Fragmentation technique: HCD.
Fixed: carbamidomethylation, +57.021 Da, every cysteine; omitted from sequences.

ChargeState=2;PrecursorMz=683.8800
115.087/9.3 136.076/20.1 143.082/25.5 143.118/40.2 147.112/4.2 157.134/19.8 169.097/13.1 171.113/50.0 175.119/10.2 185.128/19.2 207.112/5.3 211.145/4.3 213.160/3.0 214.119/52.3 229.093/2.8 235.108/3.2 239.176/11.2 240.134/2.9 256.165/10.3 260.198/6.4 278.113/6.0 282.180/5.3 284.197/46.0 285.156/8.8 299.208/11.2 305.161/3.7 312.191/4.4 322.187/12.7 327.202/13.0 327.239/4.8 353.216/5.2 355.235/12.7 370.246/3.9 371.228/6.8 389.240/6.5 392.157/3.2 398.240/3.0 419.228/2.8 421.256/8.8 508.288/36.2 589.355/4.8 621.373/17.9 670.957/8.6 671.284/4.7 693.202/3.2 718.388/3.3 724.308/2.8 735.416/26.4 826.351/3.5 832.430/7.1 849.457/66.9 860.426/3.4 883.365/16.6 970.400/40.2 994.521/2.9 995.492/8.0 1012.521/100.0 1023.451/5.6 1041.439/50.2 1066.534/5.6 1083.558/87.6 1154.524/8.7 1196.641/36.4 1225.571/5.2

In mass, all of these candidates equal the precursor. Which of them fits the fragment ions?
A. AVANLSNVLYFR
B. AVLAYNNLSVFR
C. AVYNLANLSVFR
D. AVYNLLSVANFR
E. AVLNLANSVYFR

Choice B, AVLAYNNLSVFR. For the b and y ions, the match counts are 4 for A, 13 for B, 8 for C, 4 for D and 7 for E.

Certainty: 99%
Matched peaks:
1012.521,y8
1083.558,y9
849.457,y7
171.113,b2
284.197,b3
143.118,a2
1196.641,y10
508.288,y4
735.416,y6
136.076,Imm-Y
157.134,internal LA-CO
185.128,internal LA
621.373,y5
355.235,b4
322.187,y2
175.119,y1
421.256,y3
995.492,y8-NH3
832.430,y7-NH3
278.113,internal YN
1066.534,y9-NH3
207.112,internal AY-CO
327.239,a4
305.161,y2-NH3
718.388,y6-NH3
235.108,internal AY
392.157,internal YNN
213.160,internal VL
229.093,internal NN